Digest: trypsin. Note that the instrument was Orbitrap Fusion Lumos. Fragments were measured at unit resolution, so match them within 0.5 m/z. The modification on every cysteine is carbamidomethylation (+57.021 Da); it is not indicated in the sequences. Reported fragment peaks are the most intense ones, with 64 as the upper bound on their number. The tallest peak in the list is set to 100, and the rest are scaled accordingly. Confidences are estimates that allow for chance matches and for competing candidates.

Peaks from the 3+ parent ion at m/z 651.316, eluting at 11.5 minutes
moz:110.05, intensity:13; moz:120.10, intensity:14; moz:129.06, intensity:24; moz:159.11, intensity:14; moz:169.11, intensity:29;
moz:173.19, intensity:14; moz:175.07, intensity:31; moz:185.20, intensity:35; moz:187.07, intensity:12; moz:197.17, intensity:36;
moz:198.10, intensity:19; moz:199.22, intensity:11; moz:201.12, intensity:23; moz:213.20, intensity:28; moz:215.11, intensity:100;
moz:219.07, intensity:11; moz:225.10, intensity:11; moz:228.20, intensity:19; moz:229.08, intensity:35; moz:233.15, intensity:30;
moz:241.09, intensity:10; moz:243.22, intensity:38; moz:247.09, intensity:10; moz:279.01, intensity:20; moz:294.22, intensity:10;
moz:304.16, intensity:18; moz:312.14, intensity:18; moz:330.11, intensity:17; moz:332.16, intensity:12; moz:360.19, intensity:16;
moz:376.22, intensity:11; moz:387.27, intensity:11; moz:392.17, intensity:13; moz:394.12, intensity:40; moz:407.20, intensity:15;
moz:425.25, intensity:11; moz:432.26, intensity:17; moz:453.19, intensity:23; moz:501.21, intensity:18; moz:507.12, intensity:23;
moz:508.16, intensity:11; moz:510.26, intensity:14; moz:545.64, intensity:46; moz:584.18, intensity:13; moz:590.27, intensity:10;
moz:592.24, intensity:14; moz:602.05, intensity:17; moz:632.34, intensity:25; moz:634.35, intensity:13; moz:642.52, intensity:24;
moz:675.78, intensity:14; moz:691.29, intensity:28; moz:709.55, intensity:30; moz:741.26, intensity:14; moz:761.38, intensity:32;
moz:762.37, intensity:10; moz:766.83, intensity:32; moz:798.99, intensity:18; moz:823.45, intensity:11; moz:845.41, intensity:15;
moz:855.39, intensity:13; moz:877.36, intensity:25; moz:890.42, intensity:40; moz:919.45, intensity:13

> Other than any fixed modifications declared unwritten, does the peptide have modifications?
Modified: yes (oxidation on M6).

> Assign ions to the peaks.
175.07 → y1+
215.11 → a2+
225.10 → b2-H2O+
243.22 → b2+
304.16 → y2+
432.26 → y3+
453.19 → b4-H2O+
510.26 → y8++
545.64 → y9++
632.34 → y5+
675.78 → y11++
741.26 → y12++
761.38 → y6+
762.37 → y6+ M+1
798.99 → y13++
855.39 → y14++
890.42 → y7+

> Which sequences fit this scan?
ELLDMM[+15.9949]IAEEESLKER (prob. 0.90) / ELLDM[+15.9949]MIAEEESLKER (prob. 0.10)
These differ only in where the modification sits.

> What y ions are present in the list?
y1, y2, y3, y5, y6, y7, y8, y9, y11, y12, y13 and y14.

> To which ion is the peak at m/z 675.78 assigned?
That peak, m/z 675.78, is y11++: the last 11 residues (MIAEEESLKER), charge 2+.

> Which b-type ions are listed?
b2.